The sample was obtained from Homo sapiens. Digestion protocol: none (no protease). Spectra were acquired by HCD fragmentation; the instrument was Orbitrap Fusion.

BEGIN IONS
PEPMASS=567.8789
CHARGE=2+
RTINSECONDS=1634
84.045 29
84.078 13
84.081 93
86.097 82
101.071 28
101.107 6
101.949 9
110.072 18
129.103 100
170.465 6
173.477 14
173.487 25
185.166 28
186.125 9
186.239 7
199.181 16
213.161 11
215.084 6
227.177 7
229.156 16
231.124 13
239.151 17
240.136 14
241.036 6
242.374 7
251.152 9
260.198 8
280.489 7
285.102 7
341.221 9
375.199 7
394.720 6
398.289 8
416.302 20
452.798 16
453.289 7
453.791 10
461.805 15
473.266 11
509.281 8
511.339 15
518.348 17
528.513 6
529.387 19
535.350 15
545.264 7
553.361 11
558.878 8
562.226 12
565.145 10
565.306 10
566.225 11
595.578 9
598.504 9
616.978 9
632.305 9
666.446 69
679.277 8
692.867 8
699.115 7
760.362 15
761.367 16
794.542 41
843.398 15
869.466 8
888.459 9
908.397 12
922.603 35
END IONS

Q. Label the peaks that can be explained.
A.
- 260.198: y2
- 416.302: y3
- 529.387: y4
- 666.446: y5
- 794.542: y6
- 922.603: y7
- 461.805: y7^2+
- 518.348: y8^2+
- 213.161: b2
- 341.221: b3
- 398.289: y3-18
- 453.289: y7-17^2+
- 185.166: a2
- 558.878: prec-18^2+
- 535.350: internal KHLR
- 84.045: immonium Q-17
- 84.081: immonium K-17
- 86.097: immonium L/I
- 101.071: immonium Q
- 101.107: immonium K
- 110.072: immonium H

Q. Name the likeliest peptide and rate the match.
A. VLQKHLRKL - 99%

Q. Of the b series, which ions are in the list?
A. b2 and b3.

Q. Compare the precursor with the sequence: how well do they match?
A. We calculate m/z 567.8771, so the error is +3.1 ppm.

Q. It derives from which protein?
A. Cytoplasmic dynein 1 heavy chain 1 (DYNC1H1, Q14204), residues 29 to 37.

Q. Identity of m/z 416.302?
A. The ion at m/z 416.302 is y3, corresponding to the last 3 residues (RKL), charge 1+.